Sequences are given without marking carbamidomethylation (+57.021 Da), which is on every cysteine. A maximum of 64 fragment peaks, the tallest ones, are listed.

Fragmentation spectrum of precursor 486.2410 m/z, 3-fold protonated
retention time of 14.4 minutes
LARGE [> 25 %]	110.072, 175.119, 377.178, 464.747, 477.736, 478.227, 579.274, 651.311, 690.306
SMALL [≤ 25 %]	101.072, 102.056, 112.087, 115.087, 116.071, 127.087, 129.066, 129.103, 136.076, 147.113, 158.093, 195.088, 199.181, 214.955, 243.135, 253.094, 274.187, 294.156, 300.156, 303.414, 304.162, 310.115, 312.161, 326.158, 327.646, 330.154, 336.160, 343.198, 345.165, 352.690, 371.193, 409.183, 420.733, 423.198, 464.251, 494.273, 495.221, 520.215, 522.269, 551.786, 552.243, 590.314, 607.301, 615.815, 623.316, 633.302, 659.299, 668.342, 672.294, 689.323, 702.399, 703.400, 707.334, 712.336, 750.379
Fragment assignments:
| m/z | ion |
|---|---|
| 175.119 | y1 +R |
| 377.178 | y3 +SD |
| 478.227 | y4 +T |
| 579.274 | y5 +T |
| 707.334 | y6 +Q |
| 294.156 | b3 +VGH |
| 409.183 | b4 +D |
| 522.269 | b5 +L |
| 651.311 | b6 +E |
| 326.158 | b6++ |
| 750.379 | b7 +V |
| 158.093 | y1-NH3 |
| 689.323 | y6-H2O |
| 690.306 | y6-NH3 |
| 345.165 | y6-H2O++ |
| 633.302 | b6-H2O |
| 129.103 | a2 |
| 494.273 | a5 |
| 623.316 | a6 |
| 195.088 | internal-GH |
| 243.135 | internal-LE |
| 253.094 | internal-HD |
| 310.115 | internal-GHD |
| 423.198 | internal-GHDL |
| 495.221 | internal-HDLE |
| 101.072 | Q immonium |
| 102.056 | E immonium |
| 110.072 | H immonium |
| 112.087 | R-NH3 immonium |
Ranked matches:
  VGHDLEVQTTSDR (0.99)
Elemental formula: C59H97N19O24 | Precursor error: +4.0 ppm | From protein: Nmd3 N-terminal domain-containing protein (NITINOP_2749, A0A0S4KWF8) | Protein positions: 124-136 | Precursor neutral mass: 1455.701 Da

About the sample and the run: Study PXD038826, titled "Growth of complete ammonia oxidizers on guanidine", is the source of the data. The origin of the sample is Candidatus Nitrospira inopinata. The proteins underwent trypsin digestion. Run on Q Exactive HF, fragmented with HCD.